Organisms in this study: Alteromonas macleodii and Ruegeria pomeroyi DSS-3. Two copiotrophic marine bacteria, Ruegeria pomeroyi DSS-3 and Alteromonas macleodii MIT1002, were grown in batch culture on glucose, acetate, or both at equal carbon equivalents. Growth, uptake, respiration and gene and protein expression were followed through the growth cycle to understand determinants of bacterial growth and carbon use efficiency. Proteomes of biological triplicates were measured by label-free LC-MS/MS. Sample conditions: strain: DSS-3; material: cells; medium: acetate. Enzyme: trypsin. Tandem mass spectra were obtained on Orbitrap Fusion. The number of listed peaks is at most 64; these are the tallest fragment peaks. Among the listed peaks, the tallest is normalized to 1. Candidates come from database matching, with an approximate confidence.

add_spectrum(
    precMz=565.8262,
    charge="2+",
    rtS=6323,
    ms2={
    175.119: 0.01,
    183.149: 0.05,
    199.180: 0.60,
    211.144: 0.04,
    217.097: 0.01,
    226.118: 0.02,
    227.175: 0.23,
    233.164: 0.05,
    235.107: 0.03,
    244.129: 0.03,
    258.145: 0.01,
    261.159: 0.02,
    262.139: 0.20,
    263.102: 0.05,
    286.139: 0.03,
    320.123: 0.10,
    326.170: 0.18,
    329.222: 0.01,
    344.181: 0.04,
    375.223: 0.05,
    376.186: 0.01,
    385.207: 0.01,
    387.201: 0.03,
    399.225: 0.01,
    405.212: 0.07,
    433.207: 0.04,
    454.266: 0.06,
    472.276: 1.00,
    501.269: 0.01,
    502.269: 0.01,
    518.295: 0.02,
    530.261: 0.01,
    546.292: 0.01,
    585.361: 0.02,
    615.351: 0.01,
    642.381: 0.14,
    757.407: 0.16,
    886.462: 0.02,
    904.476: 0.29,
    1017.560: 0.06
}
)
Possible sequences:
1. ILFDGIPLDK (0.99)
Formula: C54H87N11O15; Calculated mass: 1129.6383 Da; Explained intensity: 93%; Protein: Methylmalonyl-CoA mutase (SPO1105, Q5LUE9); Protein positions: 138-147; Precursor neutral mass: 1129.638 Da; Order taken from the database: D9-K10
Ion assignments:
y2: 262.14
y3: 375.22
y4: 472.28
y5: 585.36
y6: 642.38
y7: 757.41
y8: 904.48
y9: 1017.56
b2: 227.18
b5: 546.29
y2-18: 244.13
y4-18: 454.27
y8-18: 886.46
a2: 199.18
a5: 518.30
int. IP-28: 183.15
int. IP: 211.14
int. LF-28: 233.16
int. FD-28: 235.11
int. LF: 261.16
int. FD: 263.10
int. DGI: 286.14
int. FDG: 320.12
int. PLD: 326.17
int. LFD: 376.19
int. LFDG: 433.21